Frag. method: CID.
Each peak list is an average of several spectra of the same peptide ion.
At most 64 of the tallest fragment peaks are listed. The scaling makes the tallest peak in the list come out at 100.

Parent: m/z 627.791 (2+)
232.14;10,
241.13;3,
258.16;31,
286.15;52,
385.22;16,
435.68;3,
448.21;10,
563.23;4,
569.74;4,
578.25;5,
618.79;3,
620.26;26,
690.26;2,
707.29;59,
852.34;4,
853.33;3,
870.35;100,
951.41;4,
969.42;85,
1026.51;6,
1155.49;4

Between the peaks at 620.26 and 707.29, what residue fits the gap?
The spacing of 87.03 matches serine (S), whose residue mass is 87.03.

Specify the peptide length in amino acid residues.
Length: 11 residues.

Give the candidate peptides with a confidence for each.
VWVYSGDTDGR
Certainty: 0.99
Next best: none

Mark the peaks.
232.14 = y2, 258.16 = a2, 286.15 = b2, 385.22 = b3, 435.68 = y8²⁺, 448.21 = y4, 563.23 = y5, 569.74 = y10-NH3²⁺, 578.25 = y10²⁺, 620.26 = y6, 690.26 = y7-NH3, 707.29 = y7, 852.34 = y8-H2O, 853.33 = y8-NH3, 870.35 = y8, 951.41 = y9-H2O, 969.42 = y9, 1155.49 = y10